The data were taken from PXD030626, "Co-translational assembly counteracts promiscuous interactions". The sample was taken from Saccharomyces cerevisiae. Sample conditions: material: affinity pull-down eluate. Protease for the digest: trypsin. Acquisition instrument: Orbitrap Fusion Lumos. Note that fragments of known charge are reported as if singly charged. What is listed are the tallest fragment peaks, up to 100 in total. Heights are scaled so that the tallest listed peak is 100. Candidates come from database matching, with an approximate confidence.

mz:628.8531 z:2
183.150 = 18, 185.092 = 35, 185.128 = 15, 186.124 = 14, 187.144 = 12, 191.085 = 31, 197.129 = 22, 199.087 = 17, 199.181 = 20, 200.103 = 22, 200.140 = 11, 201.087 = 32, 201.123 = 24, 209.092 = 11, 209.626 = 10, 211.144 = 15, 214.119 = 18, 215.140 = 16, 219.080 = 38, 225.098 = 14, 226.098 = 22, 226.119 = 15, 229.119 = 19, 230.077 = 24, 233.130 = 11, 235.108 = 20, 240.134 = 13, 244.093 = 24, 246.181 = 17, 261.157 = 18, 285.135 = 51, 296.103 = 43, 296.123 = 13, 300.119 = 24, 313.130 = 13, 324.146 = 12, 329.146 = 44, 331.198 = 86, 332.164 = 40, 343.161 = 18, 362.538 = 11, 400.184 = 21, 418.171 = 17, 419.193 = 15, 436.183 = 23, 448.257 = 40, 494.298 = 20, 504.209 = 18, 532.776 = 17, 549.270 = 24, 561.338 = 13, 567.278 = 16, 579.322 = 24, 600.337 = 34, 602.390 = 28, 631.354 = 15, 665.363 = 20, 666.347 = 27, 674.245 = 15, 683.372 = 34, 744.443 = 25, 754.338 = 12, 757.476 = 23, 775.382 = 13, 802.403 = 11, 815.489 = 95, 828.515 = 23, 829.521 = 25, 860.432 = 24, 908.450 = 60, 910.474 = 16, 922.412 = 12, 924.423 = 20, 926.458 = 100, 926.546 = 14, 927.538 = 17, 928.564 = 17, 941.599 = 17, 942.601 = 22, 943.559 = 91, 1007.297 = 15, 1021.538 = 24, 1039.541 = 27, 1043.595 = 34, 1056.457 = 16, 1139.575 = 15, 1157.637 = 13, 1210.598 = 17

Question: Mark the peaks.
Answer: {"a2": 186.12, "b2": 214.12, "b3": 329.15, "y4": 494.30, "y10(2+)": 579.32, "y5": 631.35, "y6": 744.44, "y7": 815.49, "b8": 910.47, "y8": 928.56, "y9": 1043.60, "y10": 1157.64}

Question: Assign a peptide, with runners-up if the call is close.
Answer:
1. VNDLALHFLSK	confident, 99%

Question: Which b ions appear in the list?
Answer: b2, b3 and b8.

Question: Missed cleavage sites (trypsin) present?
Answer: It has none.